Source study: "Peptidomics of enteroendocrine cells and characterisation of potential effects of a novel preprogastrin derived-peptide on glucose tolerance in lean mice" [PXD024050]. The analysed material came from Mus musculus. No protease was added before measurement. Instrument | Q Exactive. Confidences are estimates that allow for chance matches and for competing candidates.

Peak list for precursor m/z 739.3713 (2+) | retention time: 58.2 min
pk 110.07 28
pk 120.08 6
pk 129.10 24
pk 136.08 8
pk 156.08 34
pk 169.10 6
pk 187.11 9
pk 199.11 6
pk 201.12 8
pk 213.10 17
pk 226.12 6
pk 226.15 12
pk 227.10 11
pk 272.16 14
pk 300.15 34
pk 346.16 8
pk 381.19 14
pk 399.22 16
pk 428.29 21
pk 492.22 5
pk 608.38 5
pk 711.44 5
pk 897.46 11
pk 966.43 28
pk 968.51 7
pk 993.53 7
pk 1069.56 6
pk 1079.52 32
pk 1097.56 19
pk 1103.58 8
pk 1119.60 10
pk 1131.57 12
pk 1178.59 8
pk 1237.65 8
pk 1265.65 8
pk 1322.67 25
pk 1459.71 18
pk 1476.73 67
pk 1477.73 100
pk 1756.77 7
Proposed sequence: (+42.01)-SGLVLGQRDEPAGH (almost certain)
PTMs: acetylation on the N-terminus
Elemental formula: C62H100N20O22
Explained intensity: 63%
Bond coverage: 7 of 13
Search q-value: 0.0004
Source protein: Kinesin light chain 4 (Klc4, Q9DBS5)
Observed mass: 1476.728 Da
Ions assigned:
immonium H: 110.07
y1: 156.08
int. PA: 169.10
int. EP-CO: 199.11
y2: 213.10
int. PAG: 226.12
int. EP: 227.10
a3: 272.16
b3: 300.15
y4: 381.19
b4: 399.22
y5-H2O: 492.22
y9: 966.43
b9: 968.51
a10: 1069.56
y10: 1079.52
b10: 1097.56
y11: 1178.59
a12: 1237.65
b12: 1265.65
b13: 1322.67
precursor: 1477.73